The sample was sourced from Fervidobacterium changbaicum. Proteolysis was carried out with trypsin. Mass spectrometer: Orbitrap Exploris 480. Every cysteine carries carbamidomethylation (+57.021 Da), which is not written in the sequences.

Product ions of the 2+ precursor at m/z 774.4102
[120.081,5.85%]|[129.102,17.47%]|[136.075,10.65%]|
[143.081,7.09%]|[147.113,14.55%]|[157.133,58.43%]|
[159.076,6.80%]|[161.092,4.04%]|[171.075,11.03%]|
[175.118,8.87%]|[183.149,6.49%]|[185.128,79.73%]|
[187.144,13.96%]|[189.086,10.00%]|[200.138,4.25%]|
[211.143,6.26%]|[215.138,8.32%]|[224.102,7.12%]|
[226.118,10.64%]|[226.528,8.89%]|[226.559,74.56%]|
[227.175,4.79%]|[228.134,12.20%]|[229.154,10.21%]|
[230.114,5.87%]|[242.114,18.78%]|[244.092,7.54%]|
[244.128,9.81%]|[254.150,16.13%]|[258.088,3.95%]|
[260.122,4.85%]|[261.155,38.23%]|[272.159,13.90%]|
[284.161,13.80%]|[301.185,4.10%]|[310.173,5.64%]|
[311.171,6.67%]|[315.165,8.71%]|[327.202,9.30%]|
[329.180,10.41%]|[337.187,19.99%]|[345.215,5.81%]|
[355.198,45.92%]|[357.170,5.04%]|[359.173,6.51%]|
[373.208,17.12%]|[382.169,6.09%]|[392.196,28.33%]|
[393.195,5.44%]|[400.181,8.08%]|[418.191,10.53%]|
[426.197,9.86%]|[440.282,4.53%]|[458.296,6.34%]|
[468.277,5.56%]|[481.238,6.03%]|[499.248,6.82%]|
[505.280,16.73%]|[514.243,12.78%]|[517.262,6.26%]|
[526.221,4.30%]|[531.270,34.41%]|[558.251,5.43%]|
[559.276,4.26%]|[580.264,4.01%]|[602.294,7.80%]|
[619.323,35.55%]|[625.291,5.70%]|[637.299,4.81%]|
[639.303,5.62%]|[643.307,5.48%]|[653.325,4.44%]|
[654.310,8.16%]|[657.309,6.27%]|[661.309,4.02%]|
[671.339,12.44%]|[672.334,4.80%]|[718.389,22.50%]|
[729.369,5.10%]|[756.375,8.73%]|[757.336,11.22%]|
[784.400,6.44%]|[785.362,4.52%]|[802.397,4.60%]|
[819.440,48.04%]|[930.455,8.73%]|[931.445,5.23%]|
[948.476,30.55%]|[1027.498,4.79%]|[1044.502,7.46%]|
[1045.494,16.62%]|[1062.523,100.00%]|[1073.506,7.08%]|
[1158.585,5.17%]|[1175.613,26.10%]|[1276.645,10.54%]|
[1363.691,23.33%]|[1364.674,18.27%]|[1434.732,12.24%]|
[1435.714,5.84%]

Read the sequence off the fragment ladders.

The neutral mass of the precursor (m/z 774.4102, 2+) is 1546.806 Da.

With water plus a proton (19.018) as the starting point, the y ladder from the C-terminus reads:
y1 147.113: +128.095 = K
y2 261.155: +114.042 = N
y3 392.196: +131.041 = M
y4 505.280: +113.084 = L/I
y5 619.323: +114.043 = N
y6 718.389: +99.066 = V
y7 819.440: +101.051 = T
y8 948.476: +129.036 = E
y9 1062.523: +114.047 = N
y10 1175.613: +113.090 = L/I
y11 1276.645: +101.032 = T
y12 1363.691: +87.046 = S
y13 1434.732: +71.041 = A
MH+ exceeds the last y ion by 113.08, corresponding to L/I

b series, read from the N-terminus, starting from a proton (1.007):
b2 185.128: +184.121 = a gap (could be A + L/I, in either order)
b3 272.159: +87.031 = S
b4 373.208: +101.049 = T

The peptide matched here is IASTINETVNLMNK; its mass is calculated as 1546.802 Da. Note that the steps do not separate L from I.

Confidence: 0.99
Peak identities: 1062.523 y9, 185.128 b2, 157.133 a2, 819.440 y7, 355.198 b4-H2O, 261.155 y2, 619.323 y5, 948.476 y8, 392.196 y3, 1175.613 y10, 1363.691 y12, 718.389 y6, 242.114 int(AST-H2O), 129.102 y1-H2O, 373.208 b4, 505.280 y4, 1045.494 y9-NH3, 254.150 b3-H2O, 147.113 y1, 187.144 int(TI-CO), 272.159 b3, 1434.732 y13, 228.134 int(IN), 171.075 int(ST-H2O), 1276.645 y11, 329.180 int(TIN), 189.086 int(ST), 244.128 y2-NH3, 327.202 int(VNL), 315.165 int(TVN), 215.138 int(TI), 602.294 y5-NH3, 244.092 int(NE), 159.076 int(AS), 311.171 int(TIN-H2O), 359.173 int(NLM), 345.215 a4, 468.277 b5-H2O, 931.445 y8-NH3, 1158.585 y10-NH3, 260.122 int(AST), 200.138 int(IN-CO), 161.092 int(ST-CO)